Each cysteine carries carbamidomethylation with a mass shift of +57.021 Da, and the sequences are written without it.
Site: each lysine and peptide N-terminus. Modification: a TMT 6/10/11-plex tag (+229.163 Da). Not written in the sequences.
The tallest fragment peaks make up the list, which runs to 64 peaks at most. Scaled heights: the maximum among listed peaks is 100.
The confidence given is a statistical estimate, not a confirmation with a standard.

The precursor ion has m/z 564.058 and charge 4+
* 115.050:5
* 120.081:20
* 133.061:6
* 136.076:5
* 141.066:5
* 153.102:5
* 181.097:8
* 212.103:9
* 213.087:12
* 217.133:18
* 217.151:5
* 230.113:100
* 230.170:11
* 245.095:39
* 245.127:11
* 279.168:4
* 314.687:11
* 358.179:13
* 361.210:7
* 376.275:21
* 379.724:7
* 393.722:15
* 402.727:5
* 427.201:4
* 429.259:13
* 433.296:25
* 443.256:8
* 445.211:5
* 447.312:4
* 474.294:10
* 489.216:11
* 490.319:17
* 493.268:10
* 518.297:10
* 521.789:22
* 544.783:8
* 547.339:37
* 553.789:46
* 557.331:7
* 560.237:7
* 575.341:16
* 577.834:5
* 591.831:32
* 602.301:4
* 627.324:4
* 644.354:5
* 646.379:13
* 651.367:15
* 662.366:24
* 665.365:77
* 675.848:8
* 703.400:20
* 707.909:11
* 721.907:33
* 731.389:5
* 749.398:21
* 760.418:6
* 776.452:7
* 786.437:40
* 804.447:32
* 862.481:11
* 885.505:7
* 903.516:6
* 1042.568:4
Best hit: MITAGTVPFPM[Oxidation]LSDGGGK
Reliability: very strong, 99%
Modified residues: oxidation on M11
Calculated monoisotopic mass: 2252.1951 Da
From protein: Alkyl hydroperoxide reductase C (DQK91_16965, A0A6P1ZCI2)
What each peak is: 115.050 (internal GG), 120.081 (immonium F), 212.103 (internal TAG-H2O), 217.133 (internal PF-CO), 217.151 (y2^2), 230.113 (internal TAG), 230.170 (tag ion), 245.095 (internal PM[Oxidation]), 245.127 (internal PF), 358.179 (internal PM[Oxidation]L), 361.210 (b1), 376.275 (y1), 433.296 (y2), 445.211 (internal PM[Oxidation]LS), 474.294 (b2), 489.216 (internal PFPM[Oxidation]), 490.319 (y3), 521.789 (y9-CH4SO^2), 544.783 (y9-H2O^2), 547.339 (y4), 553.789 (y9^2), 557.331 (b3-H2O), 560.237 (internal PM[Oxidation]LSD), 575.341 (b3), 602.301 (internal PFPM[Oxidation]L), 627.324 (y10^2), 644.354 (y5-H2O), 646.379 (b4), 662.366 (y5), 675.848 (y11^2), 703.400 (b5), 731.389 (y6-H2O), 749.398 (y6), 776.452 (a6), 786.437 (b6-H2O), 804.447 (b6), 862.481 (y7), 885.505 (b7-H2O), 903.516 (b7), 1042.568 (y9-CH4SO)

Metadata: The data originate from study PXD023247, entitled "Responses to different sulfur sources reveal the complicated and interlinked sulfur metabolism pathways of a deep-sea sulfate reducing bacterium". Sample from Oceanidesulfovibrio marinus. Experimental condition: run type: fraction series; strain: CS1; material: cells. Proteins were cut into peptides with trypsin. Instrument and fragmentation method: Q Exactive Plus, HCD.